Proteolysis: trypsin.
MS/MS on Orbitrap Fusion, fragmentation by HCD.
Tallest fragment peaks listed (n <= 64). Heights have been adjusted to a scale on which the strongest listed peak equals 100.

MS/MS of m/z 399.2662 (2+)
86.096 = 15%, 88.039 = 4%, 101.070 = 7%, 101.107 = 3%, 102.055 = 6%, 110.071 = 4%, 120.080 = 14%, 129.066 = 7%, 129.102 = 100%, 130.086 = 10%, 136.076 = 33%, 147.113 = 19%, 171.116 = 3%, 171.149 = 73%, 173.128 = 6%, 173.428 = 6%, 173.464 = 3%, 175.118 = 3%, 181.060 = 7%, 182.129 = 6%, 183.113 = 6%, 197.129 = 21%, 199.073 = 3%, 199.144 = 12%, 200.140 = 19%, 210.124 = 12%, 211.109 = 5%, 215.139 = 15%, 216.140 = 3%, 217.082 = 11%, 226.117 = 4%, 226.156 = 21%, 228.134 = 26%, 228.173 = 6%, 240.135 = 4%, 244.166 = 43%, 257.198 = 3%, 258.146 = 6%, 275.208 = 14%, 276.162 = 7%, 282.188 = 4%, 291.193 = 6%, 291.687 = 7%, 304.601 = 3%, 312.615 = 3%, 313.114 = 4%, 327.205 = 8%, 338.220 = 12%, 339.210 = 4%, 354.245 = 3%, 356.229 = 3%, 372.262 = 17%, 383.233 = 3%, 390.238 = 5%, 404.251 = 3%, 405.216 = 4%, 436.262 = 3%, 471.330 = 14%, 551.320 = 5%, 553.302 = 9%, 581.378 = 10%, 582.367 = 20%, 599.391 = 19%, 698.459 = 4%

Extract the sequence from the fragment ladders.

The precursor at m/z 399.2662 with charge 2+ has a neutral mass of 796.518 Da.

In the y series, reading runs from the C-terminus and begins at water plus a proton (19.018):
y1 147.113: +128.095 = K
y2 244.166: +97.053 = P
y3 372.262: +128.096 = K
y4 471.330: +99.068 = V
y5 599.391: +128.061 = Q
y6 698.459: +99.068 = V
The whole peptide (MH+) lies 99.07 above the last y ion, matching V

b ladder, read from the N-terminal end, beginning with a proton (1.007):
b2 199.144: +198.137 = perhaps V + V
b3 327.205: +128.061 = Q

The spectrum is assigned to VVQVKPK, calculated mass 796.517 Da.

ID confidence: confident, 99%
Matched peaks: 101.070 = imm Q | 101.107 = imm K | 129.102 = y1-18 | 130.086 = y1-17 | 147.113 = y1 | 171.149 = a2 | 199.144 = b2 | 226.156 = y2-18 | 244.166 = y2 | 291.687 = y5-17^2 | 327.205 = b3 | 356.229 = int(QVK) | 372.262 = y3 | 471.330 = y4 | 582.367 = y5-17 | 599.391 = y5 | 698.459 = y6